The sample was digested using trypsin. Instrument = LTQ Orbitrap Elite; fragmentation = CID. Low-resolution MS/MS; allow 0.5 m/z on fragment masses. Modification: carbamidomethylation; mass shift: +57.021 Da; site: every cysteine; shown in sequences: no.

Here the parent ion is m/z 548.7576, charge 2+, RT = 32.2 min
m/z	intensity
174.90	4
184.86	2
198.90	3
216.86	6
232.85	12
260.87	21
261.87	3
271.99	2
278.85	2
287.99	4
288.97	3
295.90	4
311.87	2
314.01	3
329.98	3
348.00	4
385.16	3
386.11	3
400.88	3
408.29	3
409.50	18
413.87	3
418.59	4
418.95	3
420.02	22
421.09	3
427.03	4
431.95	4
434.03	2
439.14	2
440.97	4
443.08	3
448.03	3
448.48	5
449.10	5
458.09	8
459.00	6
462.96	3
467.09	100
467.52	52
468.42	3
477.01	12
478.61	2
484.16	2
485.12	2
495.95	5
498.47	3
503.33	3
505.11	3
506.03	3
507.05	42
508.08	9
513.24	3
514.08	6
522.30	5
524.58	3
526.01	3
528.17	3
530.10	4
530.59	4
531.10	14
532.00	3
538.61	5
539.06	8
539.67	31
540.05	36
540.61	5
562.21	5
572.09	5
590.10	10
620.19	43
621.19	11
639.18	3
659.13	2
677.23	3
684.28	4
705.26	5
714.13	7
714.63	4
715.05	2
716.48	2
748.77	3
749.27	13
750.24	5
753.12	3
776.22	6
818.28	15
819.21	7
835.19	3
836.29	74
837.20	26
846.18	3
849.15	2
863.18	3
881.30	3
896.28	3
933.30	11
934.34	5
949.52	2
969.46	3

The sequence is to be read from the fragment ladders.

Precursor neutral mass is 1095.501 Da (m/z 548.7576, charge state 2+).

y series (read from the C-terminus; start 19.018, water plus a proton):
y1 174.90: +155.88 = R
y? 420.02: +245.12 = tentatively M + N, order unknown
y? 507.05: +87.03 = S
y? 620.19: +113.14 = L/I
y? 749.27: +129.08 = E
y? 836.29: +87.02 = S
y? 933.30: +97.01 = P
From the final y ion to the full peptide (MH+): 163.21 = Y

Beginning at a proton (1.007), read the b ions from the N-terminus:
b2 260.87: +259.86 = tentatively E + M, or F + L/I, or L/I + M(+15.99), or P + Y, order unknown
b3 348.00: +87.13 = S
b4 477.01: +129.01 = E
b5 590.10: +113.09 = L/I
b6 677.23: +87.13 = S

Partial sequence: YPSELS[245.12 Da]R. Read L as L or I.

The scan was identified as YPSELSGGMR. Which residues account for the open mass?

- GGM: calculated 245.083, observed 245.12
Calculated mass 1095.502 Da; observed 1095.501 Da.

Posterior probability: 0.99
Fragment ions: y1 174.90 | a2 232.85 | b2 260.87 | y2-H2O 287.99 | b3-H2O 329.98 | b3 348.00 | y8-H2O++ 409.50 | y4 420.02 | y4 M+1 421.09 | a4 449.10 | y9++ 467.09 | b4 477.01 | y5 507.05 | y5 M+1 508.08 | prec-H2O++ 540.05 | b5-H2O 572.09 | b5 590.10 | y6 620.19 | y6 M+1 621.19 | b6-H2O 659.13 | b6 677.23 | y7 749.27 | y7 M+1 750.24 | y8-H2O 818.28 | y8 836.29 | y8 M+1 837.20 | y9 933.30 | y9 M+1 934.34